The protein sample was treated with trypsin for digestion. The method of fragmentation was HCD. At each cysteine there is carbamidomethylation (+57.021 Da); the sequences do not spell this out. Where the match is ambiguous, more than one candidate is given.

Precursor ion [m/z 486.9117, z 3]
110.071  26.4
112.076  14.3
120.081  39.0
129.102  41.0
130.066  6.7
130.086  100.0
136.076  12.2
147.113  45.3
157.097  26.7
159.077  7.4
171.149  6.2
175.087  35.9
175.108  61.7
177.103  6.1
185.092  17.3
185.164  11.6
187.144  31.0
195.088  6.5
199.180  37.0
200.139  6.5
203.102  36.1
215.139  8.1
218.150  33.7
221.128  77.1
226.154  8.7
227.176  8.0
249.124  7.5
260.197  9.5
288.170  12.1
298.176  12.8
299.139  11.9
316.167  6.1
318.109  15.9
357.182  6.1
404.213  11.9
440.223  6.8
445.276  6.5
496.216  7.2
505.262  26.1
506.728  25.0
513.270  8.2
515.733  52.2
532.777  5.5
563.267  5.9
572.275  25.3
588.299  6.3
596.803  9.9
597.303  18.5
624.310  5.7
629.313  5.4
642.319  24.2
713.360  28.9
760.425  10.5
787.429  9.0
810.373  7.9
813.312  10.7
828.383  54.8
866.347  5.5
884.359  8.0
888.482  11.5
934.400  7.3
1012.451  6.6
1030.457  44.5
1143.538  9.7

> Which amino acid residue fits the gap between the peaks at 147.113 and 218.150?
The gap comes to 71.037. The residue that fits is alanine (A), residue mass 71.037.

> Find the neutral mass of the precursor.
1457.713 Da, where the mass equals 3 times (m/z − 1.00728).

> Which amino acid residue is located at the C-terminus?
That is lysine (K).

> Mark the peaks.
imm(H) (110.071), y1-H2O (129.102), y1-NH3 (130.086), y1 (147.113), internal-TG (159.077), a2 (175.108), b2-H2O (185.092), internal-TI-CO (187.144), internal-II-CO (199.180), y2-H2O (200.139), b2 (203.102), internal-TI (215.139), y2 (218.150), internal-II (227.176), internal-IW[+15.9949]-CO (288.170), b3-H2O (298.176), internal-IW[+15.9949] (316.167), internal-W[+15.9949]D (318.109), y7^2+ (357.182), y4 (404.213), y5 (505.262), y9-H2O^2+ (506.728), y9^2+ (515.733), y10-H2O^2+ (563.267), y10^2+ (572.275), y6-H2O (624.310), y6 (642.319), y7 (713.360), y8-H2O (810.373), y8 (828.383), y9-H2O (1012.451), y9 (1030.457), y10 (1143.538)

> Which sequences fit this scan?
1) TTIIW[+15.9949]DAHTGEAK (0.90)